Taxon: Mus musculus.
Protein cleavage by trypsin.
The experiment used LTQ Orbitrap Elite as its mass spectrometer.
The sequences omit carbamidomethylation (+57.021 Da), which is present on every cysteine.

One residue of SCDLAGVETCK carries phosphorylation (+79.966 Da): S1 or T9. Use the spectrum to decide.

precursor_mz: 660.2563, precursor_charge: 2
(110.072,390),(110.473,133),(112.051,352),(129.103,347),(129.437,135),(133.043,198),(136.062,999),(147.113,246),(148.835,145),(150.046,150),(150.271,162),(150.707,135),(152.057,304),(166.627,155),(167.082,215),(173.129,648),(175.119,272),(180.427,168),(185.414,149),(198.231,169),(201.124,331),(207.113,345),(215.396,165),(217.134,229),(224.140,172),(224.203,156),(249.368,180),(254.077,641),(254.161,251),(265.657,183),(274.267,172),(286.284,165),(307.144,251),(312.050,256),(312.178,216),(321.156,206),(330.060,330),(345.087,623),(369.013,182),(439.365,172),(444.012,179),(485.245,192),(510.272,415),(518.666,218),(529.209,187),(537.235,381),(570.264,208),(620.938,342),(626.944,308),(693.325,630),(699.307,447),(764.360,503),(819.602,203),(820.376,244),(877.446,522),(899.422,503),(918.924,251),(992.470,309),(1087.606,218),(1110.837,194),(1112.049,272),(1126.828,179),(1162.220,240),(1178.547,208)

The site is S1: S[Phospho]CDLAGVETCK. Compatible with y6 at 693.325, y7 at 764.360 and y8 at 877.446: S1. Not compatible: T9.

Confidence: firm, 99%
Annotation:
y1-H2O	129.103
immonium C(cam)	133.043
y1	147.113
y2	307.144
b3-H3PO4	345.087
b5-H3PO4	529.209
y4	537.235
y6	693.325
y7	764.360
y8	877.446
y9	992.470